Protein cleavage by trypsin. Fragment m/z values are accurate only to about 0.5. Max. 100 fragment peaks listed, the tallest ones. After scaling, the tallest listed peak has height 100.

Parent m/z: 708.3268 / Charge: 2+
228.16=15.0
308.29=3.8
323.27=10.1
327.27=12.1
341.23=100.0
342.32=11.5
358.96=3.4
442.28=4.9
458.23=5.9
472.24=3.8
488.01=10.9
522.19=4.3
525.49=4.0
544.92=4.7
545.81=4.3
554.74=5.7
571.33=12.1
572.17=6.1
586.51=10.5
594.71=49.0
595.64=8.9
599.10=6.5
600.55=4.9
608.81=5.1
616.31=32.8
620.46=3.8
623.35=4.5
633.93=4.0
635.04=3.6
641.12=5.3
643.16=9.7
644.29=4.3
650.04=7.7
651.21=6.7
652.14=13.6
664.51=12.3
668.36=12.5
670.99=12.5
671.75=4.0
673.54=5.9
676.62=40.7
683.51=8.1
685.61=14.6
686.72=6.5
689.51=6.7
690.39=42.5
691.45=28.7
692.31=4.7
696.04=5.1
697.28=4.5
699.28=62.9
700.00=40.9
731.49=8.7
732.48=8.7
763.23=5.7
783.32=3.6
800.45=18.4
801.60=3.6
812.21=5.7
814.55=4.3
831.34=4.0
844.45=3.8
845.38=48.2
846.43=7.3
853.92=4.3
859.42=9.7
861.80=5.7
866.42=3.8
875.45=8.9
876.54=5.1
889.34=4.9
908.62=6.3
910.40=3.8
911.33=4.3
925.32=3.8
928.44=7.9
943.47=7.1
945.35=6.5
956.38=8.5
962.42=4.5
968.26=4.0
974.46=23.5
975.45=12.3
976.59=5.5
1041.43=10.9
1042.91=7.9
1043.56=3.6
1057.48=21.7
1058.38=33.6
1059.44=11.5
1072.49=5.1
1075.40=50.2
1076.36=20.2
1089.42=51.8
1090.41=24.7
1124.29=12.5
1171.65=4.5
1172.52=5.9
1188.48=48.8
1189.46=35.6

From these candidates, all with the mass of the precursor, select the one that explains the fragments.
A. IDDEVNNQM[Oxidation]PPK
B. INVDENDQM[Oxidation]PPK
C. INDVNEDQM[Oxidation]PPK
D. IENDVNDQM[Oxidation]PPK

B: INVDENDQM[Oxidation]PPK.

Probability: 0.99
Fragment annotation: 228.16 -> b2, 323.27 -> y3-H2O, 327.27 -> b3, 341.23 -> y3, 442.28 -> b4, 488.01 -> y8²⁺, 571.33 -> b5, 572.17 -> b5 iso1, 594.71 -> y10²⁺, 616.31 -> y5, 668.36 -> b6-NH3, 699.28 -> precursor-H2O²⁺, 731.49 -> y6, 783.32 -> b7-NH3, 800.45 -> b7, 801.60 -> b7 iso1, 845.38 -> y7, 846.43 -> y7 iso1, 910.40 -> b8-H2O, 911.33 -> b8-NH3, 928.44 -> b8, 956.38 -> y8-H2O, 974.46 -> y8, 975.45 -> y8 iso1, 1057.48 -> b9-H2O, 1058.38 -> b9-NH3, 1059.44 -> b9-NH3 iso1, 1072.49 -> y9-NH3, 1075.40 -> b9, 1076.36 -> b9 iso1, 1089.42 -> y9, 1090.41 -> y9 iso1, 1172.52 -> b10, 1188.48 -> y10, 1189.46 -> y10 iso1